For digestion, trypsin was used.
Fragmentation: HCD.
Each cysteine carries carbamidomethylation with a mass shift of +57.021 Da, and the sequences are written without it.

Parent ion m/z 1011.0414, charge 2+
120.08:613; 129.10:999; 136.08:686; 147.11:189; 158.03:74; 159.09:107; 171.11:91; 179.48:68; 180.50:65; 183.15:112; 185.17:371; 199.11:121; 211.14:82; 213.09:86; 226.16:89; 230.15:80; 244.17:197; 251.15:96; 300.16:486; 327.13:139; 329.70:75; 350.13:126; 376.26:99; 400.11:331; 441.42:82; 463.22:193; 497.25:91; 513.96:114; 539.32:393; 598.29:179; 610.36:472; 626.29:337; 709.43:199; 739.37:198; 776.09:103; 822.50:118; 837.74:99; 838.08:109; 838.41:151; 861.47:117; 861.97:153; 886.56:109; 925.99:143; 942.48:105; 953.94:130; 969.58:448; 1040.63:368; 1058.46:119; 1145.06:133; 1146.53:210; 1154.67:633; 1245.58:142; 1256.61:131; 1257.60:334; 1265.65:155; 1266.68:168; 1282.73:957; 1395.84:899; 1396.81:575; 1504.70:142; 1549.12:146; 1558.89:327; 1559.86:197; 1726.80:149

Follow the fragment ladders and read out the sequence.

The neutral mass is 2020.068 Da for the 2+ precursor at m/z 1011.0414.

From a start of water plus a proton (19.018), the y ions read from the C-terminal end:
y1 147.11: +128.09 = K
y3 376.26: +229.15 = a gap that may be K + T (this step gives no order)
y4 539.32: +163.06 = Y
y5 610.36: +71.04 = A
y6 709.43: +99.07 = V
y7 822.50: +113.07 = L/I
y8 969.58: +147.08 = F
y9 1040.63: +71.05 = A
y10 1154.67: +114.04 = N
y11 1282.73: +128.06 = Q
y13 1558.89: +276.16 = a gap that may be L/I + Y (this step gives no order)
Between the last y ion and the whole peptide (MH+): 462.19 = a stretch that the mass alone does not identify

b ladder, read from the N-terminal end, beginning with a proton (1.007):
b2 171.11: +170.10 = a gap that may be A + V, or G + L/I (this step gives no order)
b3 300.16: +129.05 = E
b4 463.22: +163.06 = Y
b5 626.29: +163.07 = Y
b6 739.37: +113.08 = L/I

Together the steps give {170.10}EYYLQNAFLVAY{229.15}K, with each open stretch written as its mass. L is written for L/I.

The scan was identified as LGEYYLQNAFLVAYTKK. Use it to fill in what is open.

- LG: calculated 170.106, observed 170.10
- TK: calculated 229.143, observed 229.15
Peptide mass: 2020.067 Da (calculated).

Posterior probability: 99%
Explained peaks:
mz,ion
120.08,imm. F
129.10,y1-H2O
136.08,imm. Y
147.11,y1
171.11,b2
230.15,int(TK)
300.16,b3
327.13,int(YY)
350.13,int(GEY)
376.26,y3
463.22,b4
539.32,y4
598.29,a5
610.36,y5
626.29,b5
709.43,y6
739.37,b6
822.50,y7
861.47,y14++
861.97,y14++ isotope
925.99,y15++
969.58,y8
1040.63,y9
1154.67,y10
1282.73,y11
1558.89,y13